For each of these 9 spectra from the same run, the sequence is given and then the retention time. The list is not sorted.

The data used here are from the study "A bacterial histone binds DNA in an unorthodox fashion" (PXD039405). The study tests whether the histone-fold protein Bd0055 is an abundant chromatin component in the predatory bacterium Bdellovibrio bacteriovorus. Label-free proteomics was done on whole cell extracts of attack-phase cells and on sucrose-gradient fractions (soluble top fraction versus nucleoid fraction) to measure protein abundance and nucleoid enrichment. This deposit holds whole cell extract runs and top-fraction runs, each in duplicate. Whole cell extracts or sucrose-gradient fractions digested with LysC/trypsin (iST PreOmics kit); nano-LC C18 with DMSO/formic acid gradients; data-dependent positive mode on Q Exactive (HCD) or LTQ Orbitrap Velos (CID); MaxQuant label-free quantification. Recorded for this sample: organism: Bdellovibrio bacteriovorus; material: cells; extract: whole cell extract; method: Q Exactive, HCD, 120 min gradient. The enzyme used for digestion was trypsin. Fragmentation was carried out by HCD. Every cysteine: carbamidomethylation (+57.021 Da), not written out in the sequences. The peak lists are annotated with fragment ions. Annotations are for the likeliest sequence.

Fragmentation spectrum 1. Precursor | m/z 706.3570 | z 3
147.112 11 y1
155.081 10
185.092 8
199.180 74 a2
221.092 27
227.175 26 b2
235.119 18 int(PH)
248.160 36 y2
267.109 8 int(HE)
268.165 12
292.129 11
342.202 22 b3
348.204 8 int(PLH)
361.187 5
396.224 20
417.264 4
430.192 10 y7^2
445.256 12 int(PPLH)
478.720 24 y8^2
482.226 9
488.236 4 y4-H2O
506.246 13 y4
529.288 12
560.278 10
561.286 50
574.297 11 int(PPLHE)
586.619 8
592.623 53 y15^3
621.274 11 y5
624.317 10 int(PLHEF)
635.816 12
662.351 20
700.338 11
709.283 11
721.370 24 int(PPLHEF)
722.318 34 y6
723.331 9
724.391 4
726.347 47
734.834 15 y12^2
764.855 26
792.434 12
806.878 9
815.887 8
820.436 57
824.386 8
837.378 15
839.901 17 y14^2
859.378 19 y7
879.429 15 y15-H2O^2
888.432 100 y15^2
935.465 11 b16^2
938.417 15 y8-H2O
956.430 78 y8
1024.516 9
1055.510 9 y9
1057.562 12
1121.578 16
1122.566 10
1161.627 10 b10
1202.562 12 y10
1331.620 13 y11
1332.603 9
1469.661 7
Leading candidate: LLDPPLHEFVPHTDEETK [99%]
Retention time: 94.7 min

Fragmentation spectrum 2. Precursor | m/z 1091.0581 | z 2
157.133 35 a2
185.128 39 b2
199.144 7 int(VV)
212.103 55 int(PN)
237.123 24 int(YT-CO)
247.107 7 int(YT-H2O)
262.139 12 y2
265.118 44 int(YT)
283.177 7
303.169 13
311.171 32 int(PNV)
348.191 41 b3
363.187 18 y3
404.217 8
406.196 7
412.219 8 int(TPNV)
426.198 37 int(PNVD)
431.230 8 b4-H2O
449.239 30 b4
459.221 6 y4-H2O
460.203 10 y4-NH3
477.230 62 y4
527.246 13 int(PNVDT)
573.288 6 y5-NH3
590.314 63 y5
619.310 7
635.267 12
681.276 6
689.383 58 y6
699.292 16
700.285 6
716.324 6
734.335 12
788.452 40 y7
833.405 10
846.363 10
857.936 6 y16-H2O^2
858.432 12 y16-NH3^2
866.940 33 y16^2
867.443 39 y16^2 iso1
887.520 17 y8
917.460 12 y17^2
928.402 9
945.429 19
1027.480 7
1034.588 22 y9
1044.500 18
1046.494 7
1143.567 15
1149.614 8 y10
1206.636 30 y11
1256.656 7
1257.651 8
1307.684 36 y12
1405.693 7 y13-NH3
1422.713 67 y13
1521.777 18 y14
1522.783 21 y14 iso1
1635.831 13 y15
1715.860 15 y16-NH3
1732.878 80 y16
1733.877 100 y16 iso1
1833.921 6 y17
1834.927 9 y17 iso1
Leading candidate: AIYTPNVDTGDFVVVINTDK [99%]
Retention time: 127.5 min

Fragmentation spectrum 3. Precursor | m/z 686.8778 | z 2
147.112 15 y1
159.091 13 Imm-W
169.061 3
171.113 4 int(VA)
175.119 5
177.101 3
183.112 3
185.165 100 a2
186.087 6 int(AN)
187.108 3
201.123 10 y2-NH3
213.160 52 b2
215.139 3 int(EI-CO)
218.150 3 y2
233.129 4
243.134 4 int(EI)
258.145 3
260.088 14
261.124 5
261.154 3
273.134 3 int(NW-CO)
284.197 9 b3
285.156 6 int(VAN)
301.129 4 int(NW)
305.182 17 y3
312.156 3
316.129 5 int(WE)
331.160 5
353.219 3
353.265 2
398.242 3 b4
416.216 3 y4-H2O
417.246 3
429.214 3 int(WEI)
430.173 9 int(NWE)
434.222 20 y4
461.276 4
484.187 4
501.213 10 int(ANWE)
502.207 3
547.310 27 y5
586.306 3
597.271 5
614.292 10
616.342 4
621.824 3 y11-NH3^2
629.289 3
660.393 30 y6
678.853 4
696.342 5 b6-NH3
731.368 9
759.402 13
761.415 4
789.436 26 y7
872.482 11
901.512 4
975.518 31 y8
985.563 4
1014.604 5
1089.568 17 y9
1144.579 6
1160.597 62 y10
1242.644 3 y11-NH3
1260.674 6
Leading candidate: IVANWEIIESAK [99%]
Retention time: 112.4 min

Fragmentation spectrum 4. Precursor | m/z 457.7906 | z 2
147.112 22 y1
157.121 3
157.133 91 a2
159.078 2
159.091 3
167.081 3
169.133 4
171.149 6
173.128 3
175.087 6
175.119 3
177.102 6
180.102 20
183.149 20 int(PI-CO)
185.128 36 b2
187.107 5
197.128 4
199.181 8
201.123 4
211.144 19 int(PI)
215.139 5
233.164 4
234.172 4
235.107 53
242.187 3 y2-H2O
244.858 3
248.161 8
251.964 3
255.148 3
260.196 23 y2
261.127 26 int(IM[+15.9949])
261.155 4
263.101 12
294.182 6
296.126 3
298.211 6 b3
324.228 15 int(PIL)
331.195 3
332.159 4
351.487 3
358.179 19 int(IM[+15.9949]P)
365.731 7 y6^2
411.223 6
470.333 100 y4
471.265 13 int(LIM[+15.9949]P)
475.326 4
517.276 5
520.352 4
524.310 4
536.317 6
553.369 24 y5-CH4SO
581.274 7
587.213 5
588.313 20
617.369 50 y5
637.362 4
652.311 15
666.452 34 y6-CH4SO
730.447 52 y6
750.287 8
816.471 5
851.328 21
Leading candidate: ALIM[+15.9949]PILK [99%]
Retention time: 91.6 min

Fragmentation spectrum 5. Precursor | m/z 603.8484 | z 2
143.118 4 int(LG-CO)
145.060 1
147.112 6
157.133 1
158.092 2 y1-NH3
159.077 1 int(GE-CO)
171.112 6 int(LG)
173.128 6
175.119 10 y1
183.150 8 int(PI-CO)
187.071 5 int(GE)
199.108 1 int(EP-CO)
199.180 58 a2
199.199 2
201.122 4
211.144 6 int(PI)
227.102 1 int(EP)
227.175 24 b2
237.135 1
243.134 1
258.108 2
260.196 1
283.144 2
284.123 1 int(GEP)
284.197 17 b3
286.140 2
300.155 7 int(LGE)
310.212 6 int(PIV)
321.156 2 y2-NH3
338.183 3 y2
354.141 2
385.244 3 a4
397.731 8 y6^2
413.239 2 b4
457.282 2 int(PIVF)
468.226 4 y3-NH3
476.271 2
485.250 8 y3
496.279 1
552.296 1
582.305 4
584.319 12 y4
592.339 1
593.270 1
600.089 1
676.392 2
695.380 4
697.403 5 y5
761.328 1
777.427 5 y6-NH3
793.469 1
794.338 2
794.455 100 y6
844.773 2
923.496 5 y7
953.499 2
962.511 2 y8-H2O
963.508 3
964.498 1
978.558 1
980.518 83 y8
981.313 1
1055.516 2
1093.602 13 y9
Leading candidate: ILGEPIVFYR [99%]
Retention time: 119.7 min

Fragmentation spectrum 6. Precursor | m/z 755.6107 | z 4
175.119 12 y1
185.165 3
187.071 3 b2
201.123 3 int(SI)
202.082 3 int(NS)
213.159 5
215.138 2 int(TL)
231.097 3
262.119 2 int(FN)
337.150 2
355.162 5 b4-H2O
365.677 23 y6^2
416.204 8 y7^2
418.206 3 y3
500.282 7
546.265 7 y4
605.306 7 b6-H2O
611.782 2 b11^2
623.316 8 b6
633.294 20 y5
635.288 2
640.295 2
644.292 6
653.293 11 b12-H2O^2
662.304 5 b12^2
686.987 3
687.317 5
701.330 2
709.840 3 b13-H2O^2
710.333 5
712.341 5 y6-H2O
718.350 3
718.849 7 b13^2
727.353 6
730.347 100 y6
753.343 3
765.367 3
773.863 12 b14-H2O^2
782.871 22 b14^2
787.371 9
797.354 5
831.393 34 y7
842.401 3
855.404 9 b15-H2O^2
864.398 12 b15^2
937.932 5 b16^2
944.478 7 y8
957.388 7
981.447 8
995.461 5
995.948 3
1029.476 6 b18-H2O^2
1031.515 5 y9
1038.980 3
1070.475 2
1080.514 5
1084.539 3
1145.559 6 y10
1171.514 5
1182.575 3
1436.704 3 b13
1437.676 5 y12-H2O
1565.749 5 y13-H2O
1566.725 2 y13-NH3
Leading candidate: EGVSIHPYHDSTLQYFNSLTPSQQDR [99%]
Retention time: 105.4 min

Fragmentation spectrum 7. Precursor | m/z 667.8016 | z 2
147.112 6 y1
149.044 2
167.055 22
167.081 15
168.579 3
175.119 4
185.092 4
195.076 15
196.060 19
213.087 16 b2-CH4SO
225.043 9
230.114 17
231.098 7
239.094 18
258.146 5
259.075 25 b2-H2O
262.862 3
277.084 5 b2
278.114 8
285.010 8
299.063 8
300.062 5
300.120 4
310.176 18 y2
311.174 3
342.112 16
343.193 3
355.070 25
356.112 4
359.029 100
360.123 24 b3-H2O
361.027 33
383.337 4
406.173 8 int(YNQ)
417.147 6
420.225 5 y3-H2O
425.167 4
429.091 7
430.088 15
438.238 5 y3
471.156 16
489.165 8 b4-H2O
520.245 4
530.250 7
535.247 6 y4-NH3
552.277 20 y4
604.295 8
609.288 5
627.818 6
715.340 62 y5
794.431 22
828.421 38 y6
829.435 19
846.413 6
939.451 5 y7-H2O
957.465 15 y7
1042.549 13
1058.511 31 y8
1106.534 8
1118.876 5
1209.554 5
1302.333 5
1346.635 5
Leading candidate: EM[+15.9949]TEIYNQYK [99%]
Retention time: 62.6 min

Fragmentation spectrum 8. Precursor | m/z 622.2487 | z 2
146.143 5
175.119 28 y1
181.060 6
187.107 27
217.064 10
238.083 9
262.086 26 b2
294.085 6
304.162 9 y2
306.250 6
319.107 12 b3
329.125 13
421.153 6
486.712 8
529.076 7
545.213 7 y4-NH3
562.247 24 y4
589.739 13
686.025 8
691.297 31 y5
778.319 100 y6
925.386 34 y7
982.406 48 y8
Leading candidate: M[+15.9949]NGFSEEEER [99%]
Retention time: 46.4 min

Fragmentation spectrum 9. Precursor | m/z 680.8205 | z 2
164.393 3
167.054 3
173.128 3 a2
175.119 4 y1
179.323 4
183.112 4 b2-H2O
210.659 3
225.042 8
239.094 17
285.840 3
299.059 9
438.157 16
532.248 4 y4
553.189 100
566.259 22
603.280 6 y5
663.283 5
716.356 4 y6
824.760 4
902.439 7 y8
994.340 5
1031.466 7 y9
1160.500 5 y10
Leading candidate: VTEEGELANENR [99%]
Retention time: 49.4 min